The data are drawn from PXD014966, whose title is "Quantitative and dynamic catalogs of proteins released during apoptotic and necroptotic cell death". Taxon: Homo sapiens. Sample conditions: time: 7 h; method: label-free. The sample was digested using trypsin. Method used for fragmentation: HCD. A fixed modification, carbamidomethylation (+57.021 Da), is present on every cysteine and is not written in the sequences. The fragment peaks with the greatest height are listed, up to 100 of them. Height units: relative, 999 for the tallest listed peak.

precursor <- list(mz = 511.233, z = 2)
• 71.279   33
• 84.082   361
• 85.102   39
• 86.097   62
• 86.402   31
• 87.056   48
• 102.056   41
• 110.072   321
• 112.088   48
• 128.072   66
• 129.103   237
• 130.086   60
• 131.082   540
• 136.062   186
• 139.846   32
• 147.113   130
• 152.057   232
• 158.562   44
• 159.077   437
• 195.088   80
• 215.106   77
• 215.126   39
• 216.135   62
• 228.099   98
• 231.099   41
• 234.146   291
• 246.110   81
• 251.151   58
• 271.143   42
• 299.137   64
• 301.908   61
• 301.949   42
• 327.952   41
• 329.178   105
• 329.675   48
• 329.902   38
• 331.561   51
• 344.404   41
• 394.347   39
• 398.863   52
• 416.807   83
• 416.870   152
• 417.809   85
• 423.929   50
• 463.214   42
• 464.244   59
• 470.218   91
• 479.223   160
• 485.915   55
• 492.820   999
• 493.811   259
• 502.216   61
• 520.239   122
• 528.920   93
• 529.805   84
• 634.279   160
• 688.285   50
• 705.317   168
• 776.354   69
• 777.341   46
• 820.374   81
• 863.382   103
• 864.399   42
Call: SASAANGNDSK - 0.99
Mods: none; Chemical formula: C38H64N14O19; Calculated monoisotopic mass: 1020.4472 Da; Cleavages seen: 8 of 10; Source protein: Polypyrimidine tract-binding protein 1 (PTBP1, P26599); Position in protein: 35-45; Protein's organism: Homo sapiens; Neutral mass: 1020.451 Da; Stretches of unproven order: S1-A2, N8-D9
Fragment assignments:
K-NH3 immonium 84.082
N immonium 87.056
y1-H2O 129.103
y1-NH3 130.086
a2 131.082
y1 147.113
b2 159.077
y2-H2O 216.135
b3-H2O 228.099
y2 234.146
b3 246.110
b4-H2O 299.137
y4 463.214
y5 520.239
y6 634.279
y7-NH3 688.285
y7 705.317
y8 776.354
y9 863.382